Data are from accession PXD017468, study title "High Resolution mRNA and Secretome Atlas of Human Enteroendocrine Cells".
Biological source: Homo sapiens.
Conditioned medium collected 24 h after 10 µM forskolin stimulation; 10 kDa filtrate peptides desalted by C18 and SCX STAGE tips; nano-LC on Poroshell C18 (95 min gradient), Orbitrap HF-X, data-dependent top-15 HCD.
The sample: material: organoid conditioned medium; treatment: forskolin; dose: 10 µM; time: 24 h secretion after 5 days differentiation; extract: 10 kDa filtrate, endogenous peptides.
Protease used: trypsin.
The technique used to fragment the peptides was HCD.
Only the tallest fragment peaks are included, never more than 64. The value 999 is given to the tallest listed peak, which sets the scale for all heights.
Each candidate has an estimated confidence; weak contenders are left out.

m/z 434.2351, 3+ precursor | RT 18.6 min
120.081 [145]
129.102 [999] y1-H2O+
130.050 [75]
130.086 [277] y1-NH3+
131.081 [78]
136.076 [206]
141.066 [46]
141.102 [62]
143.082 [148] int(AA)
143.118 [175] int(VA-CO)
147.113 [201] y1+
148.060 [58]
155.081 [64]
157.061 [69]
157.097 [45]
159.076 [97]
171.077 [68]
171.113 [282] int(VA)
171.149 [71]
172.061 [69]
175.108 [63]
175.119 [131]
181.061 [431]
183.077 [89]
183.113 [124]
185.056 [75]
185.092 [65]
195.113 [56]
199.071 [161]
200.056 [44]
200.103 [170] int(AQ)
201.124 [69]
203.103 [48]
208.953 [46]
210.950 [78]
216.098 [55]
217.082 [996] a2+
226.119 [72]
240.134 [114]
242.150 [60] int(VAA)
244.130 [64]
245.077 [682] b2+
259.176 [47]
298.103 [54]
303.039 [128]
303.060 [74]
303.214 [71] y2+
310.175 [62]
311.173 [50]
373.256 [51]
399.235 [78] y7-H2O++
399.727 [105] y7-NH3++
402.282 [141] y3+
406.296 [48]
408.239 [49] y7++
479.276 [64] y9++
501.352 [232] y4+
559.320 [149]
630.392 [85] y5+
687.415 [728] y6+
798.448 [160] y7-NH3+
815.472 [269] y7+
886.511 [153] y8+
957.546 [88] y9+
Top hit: DEVAAQGEVVRK
Match confidence: almost certain, 99%
PTMs: none
Bonds covered: 10 of 11
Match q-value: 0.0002
Source protein: Bifunctional glutamate/proline--tRNA ligase (EPRS1, P07814)
Location: 828-839
Organism: Homo sapiens
Cleavage: one end was not made by the enzyme
Residues whose order the peaks leave open: D1-E2